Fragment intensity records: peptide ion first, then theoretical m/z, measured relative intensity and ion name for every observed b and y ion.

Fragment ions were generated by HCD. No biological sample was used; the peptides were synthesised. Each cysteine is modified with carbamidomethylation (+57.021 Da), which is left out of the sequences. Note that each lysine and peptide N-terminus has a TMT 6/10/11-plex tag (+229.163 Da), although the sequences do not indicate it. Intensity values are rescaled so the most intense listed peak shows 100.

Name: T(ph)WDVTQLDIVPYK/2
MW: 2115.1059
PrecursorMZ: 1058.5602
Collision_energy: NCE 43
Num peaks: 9
376.276 57 y1
411.184 11 b1
539.339 12 y2
636.392 100 y3
712.290 10 b3
735.460 13 y4
811.359 3 b4
848.544 3 y5
1268.576 2 b8

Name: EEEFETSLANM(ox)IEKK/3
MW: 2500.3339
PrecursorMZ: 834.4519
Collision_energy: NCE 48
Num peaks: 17
359.213 63 b1
367.270 5 y2²⁺
376.276 41 y1
431.792 5 y3²⁺
488.255 60 b2
488.334 3 y4²⁺
617.298 100 b3
733.534 10 y2
764.366 44 b4
862.576 5 y3
893.409 39 b5
975.660 2 y4
994.457 12 b6
1081.489 10 b7
1194.573 3 b8
1265.610 3 b9
1379.653 2 b10

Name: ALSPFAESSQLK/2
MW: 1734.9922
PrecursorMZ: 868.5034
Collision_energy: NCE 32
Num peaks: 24
301.207 67 b1
376.276 52 y1
414.291 75 b2
489.360 25 y2
501.323 100 b3
598.376 1 b4
617.418 11 y3
618.345 6 y9²⁺
661.861 2 y10²⁺
704.450 14 y4
745.445 13 b5
791.482 28 y5
816.482 12 b6
920.525 13 y6
945.524 15 b7
991.562 13 y7
1032.556 5 b8
1119.588 4 b9
1138.631 5 y8
1235.683 46 y9
1247.647 8 b10
1322.715 21 y10
1360.731 7 b11
1435.799 10 y11

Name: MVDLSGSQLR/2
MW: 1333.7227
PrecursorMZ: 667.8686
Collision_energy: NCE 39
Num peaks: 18
175.119 72 y1
288.203 10 y2
361.211 55 b1
416.262 3 y3
460.279 19 b2
503.294 4 y4
560.315 10 y5
575.306 100 b3
647.347 17 y6
688.390 24 b4
760.431 100 y7
775.422 17 b5
832.444 22 b6
875.458 26 y8
919.476 21 b7
974.527 31 y9
1047.534 18 b8
1160.618 14 b9

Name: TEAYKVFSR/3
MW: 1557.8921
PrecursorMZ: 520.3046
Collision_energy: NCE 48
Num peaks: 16
175.119 100 y1
262.151 18 y2
331.218 25 b1
409.219 20 y3
433.276 5 y5²⁺
460.260 62 b2
508.288 18 y4
514.808 4 y6²⁺
526.313 88 b5²⁺
531.298 76 b3
550.327 11 y7²⁺
575.847 12 b6²⁺
614.848 5 y8²⁺
649.381 4 b7²⁺
694.361 33 b4
1028.609 3 y6

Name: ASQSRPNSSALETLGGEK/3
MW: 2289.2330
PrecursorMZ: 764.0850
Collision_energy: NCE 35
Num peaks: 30
301.207 24 b1
376.276 98 y1
380.219 11 b5²⁺
388.239 14 b2
505.318 9 y2
516.298 19 b3
562.340 26 y3
572.799 9 b9²⁺
603.330 9 b4
608.318 18 b10²⁺
619.361 100 y4
664.860 16 b11²⁺
729.381 62 b12²⁺
732.445 46 y5
759.431 15 b5
766.412 11 y13²⁺
779.905 33 b13²⁺
833.493 41 y6
836.447 16 b14²⁺
864.958 14 b15²⁺
893.468 9 b16²⁺
957.990 11 b17²⁺
962.536 20 y7
995.524 14 y17²⁺
1075.620 11 y8
1146.657 10 y9
1215.628 9 b10
1328.712 13 b11
1457.755 12 b12
1531.817 15 y13

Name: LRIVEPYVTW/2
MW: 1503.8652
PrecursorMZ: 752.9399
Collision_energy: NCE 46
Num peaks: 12
205.097 49 y1
306.145 22 y2
343.254 18 b1
420.779 45 b5²⁺
469.305 100 b6²⁺
499.355 31 b2
550.837 11 b7²⁺
612.439 12 b3
711.508 14 b4
840.550 52 b5
937.603 5 b6
1100.667 14 b7

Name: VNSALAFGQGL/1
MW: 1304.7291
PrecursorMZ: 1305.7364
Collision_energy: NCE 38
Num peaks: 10
317.182 1 y3
329.239 30 b1
443.282 28 b2
530.314 54 b3
601.351 100 b4
714.435 77 b5
785.472 49 b6
932.540 11 b7
989.562 7 b8
1117.620 3 b9

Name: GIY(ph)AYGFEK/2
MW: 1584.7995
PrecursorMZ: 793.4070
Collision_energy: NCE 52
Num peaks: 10
287.192 100 b1
376.276 15 y1
400.276 52 b2
505.318 6 y2
643.305 20 b3
652.387 2 y3
709.408 3 y4
714.343 6 b4
872.472 2 y5
943.509 1 y6